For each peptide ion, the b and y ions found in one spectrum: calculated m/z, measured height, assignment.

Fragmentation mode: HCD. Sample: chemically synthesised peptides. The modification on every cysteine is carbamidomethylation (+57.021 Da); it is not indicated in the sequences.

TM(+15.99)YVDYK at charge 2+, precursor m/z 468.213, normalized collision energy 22
{147.113, 7%} <y1>
{249.090, 52%} <b2>
{310.176, 86%} <y2>
{344.171, 1%} <y5^2>
{412.154, 11%} <b3>
{417.689, 9%} <y6^2>
{425.203, 11%} <y3>
{511.222, 6%} <b4>
{524.271, 12%} <y4>
{626.249, 37%} <b5>
{687.335, 100%} <y5>
{789.312, 1%} <b6>
{834.370, 12%} <y6>

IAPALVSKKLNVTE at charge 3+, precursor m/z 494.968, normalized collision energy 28
{148.060, 9%} <y1>
{185.128, 30%} <b2>
{249.108, 10%} <y2>
{282.181, 11%} <b3>
{348.177, 1%} <y3>
{353.218, 1%} <b4>
{416.250, 1%} <y7^2>
{459.766, 1%} <y8^2>
{462.219, 1%} <y4>
{466.302, 1%} <b5>
{509.301, 1%} <y9^2>
{565.843, 6%} <y10^2>
{568.364, 1%} <b11^2>
{575.304, 1%} <y5>
{601.361, 5%} <y11^2>
{649.888, 100%} <y12^2>
{668.422, 1%} <b13^2>
{685.406, 22%} <y13^2>
{703.398, 1%} <y6>
{831.493, 1%} <y7>
{908.593, 1%} <b9>
{918.525, 5%} <y8>
{1017.594, 3%} <y9>
{1130.678, 1%} <y10>
{1201.715, 1%} <y11>

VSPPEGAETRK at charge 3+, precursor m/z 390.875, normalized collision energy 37
{147.113, 6%} <y1>
{187.108, 24%} <b2>
{202.634, 5%} <y3^2>
{303.214, 5%} <y2>
{331.185, 5%} <y6^2>
{395.706, 6%} <y7^2>
{404.262, 45%} <y3>
{444.233, 46%} <y8^2>
{492.759, 23%} <y9^2>
{604.341, 9%} <y5>
{661.363, 100%} <y6>
{790.405, 72%} <y7>
{887.458, 88%} <y8>

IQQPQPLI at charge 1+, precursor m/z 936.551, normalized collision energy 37
{132.102, 2%} <y1>
{242.150, 85%} <b2>
{245.186, 28%} <y2>
{342.239, 100%} <y3>
{370.208, 30%} <b3>
{467.261, 5%} <b4>
{470.297, 3%} <y4>
{567.350, 5%} <y5>

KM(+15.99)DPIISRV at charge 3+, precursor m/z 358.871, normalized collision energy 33
{118.086, 17%} <y1>
{196.086, 3%} <b3^2>
{274.187, 2%} <y2>
{276.138, 11%} <b2>
{361.219, 44%} <y3>
{391.165, 41%} <b3>
{474.303, 100%} <y4>
{488.217, 16%} <b4>
{601.301, 6%} <b5>

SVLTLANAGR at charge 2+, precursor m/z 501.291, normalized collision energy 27
{175.119, 2%} <y1>
{187.108, 87%} <b2>
{232.140, 4%} <y2>
{300.192, 25%} <b3>
{301.174, 6%} <y6^2>
{303.178, 6%} <y3>
{351.698, 4%} <y7^2>
{401.239, 17%} <b4>
{408.240, 19%} <y8^2>
{417.220, 28%} <y4>
{457.775, 1%} <y9^2>
{488.258, 95%} <y5>
{514.324, 2%} <b5>
{585.361, 1%} <b6>
{601.342, 76%} <y6>
{699.404, 1%} <b7>
{702.389, 100%} <y7>
{770.441, 1%} <b8>
{815.473, 73%} <y8>
{914.542, 1%} <y9>

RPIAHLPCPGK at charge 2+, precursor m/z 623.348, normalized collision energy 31
{147.113, 13%} <y1>
{301.187, 100%} <y3>
{438.282, 10%} <b4>
{461.218, 15%} <y4>
{473.258, 22%} <b8^2>
{550.295, 18%} <b10^2>
{558.270, 38%} <y5>
{575.341, 24%} <b5>
{688.425, 57%} <b6>
{945.509, 30%} <b8>
{1099.583, 9%} <b10>